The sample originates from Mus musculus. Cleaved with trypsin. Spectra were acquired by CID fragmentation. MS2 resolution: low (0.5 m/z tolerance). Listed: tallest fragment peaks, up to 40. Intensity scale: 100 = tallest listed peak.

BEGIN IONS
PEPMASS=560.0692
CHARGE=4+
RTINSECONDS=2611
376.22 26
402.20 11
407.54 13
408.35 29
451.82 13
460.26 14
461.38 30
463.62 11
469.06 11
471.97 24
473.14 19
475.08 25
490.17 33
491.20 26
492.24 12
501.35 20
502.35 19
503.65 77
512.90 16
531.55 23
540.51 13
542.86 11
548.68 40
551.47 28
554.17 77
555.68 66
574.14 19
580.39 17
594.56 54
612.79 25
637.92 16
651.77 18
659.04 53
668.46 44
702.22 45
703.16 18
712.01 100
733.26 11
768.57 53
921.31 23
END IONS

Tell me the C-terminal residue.
R (arginine).

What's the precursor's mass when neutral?
Take the m/z, subtract 1.00728, multiply what remains by 4, and you get 2236.248 Da.

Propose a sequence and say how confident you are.
[+229.1629]-SWAQLSGK[+229.1629]PVGHEGGLR
Certainty: 0.99

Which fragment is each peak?
y4 (402.20), y9²⁺ (461.38), y12³⁺ or a2 (475.08), y13³⁺ (512.90), b3 (574.14), b8²⁺ (659.04), y6 or y11²⁺ (668.46), b4 (702.22), b4+i (703.16), y12²⁺ (712.01), y13²⁺ (768.57), y9 (921.31)

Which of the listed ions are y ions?
y4, y9, y12 and y13.

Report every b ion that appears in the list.
b3, b4 and b8.

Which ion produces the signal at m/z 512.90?
The annotation at m/z 512.90 is y13³⁺, which stands for the last 13 residues (LSGKPVGHEGGLR), charge 3+.